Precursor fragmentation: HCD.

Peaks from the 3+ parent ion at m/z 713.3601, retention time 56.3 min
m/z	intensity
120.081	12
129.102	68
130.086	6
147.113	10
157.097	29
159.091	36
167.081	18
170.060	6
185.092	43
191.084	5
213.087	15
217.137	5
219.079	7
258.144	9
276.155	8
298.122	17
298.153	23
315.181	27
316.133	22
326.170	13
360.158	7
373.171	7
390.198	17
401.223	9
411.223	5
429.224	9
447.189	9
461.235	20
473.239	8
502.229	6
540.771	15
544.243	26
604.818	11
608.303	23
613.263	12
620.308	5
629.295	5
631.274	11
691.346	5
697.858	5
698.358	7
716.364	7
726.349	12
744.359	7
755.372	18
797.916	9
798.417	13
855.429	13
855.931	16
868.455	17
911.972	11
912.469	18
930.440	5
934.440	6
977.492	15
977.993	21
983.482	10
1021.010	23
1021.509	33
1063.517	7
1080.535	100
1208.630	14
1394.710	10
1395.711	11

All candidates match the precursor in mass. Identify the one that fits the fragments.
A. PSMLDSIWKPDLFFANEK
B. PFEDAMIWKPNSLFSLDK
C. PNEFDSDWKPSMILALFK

A
Matches (b and y ions) = 25 for A, 3 for B and 2 for C.

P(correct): 99%
Assignments: imm(F) = 120.081 | y1-18 = 129.102 | y1-17 = 130.086 | y1 = 147.113 | a2 = 157.097 | imm(W) = 159.091 | b2-18 = 167.081 | b2 = 185.092 | SM-28 internal = 191.084 | PD internal = 213.087 | SM internal = 219.079 | y2-18 = 258.144 | y2 = 276.155 | b3-18 = 298.122 | WK internal = 315.181 | b3 = 316.133 | PDL internal = 326.170 | MLD internal = 360.158 | y3-17 = 373.171 | y3 = 390.198 | SMLD internal = 447.189 | y4 = 461.235 | PDLF internal = 473.239 | DSIW internal = 502.229 | y9^2 = 540.771 | b5 = 544.243 | y10^2 = 604.818 | y5 = 608.303 | b6-18 = 613.263 | PDLFF internal = 620.308 | b6 = 631.274 | PDLFFA internal = 691.346 | y11^2 = 697.858 | y11^2+i = 698.358 | a7 = 716.364 | b7-18 = 726.349 | b7 = 744.359 | y6 = 755.372 | y13^2 = 797.916 | y13^2+i = 798.417 | y14^2 = 855.429 | y14^2+i = 855.931 | y7 = 868.455 | y15^2 = 911.972 | y15^2+i = 912.469 | b8 = 930.440 | y16^2 = 977.492 | y16^2+i = 977.993 | y8 = 983.482 | y17^2 = 1021.010 | y17^2+i = 1021.509 | y9-17 = 1063.517 | y9 = 1080.535 | y10 = 1208.630 | y11 = 1394.710 | y11+i = 1395.711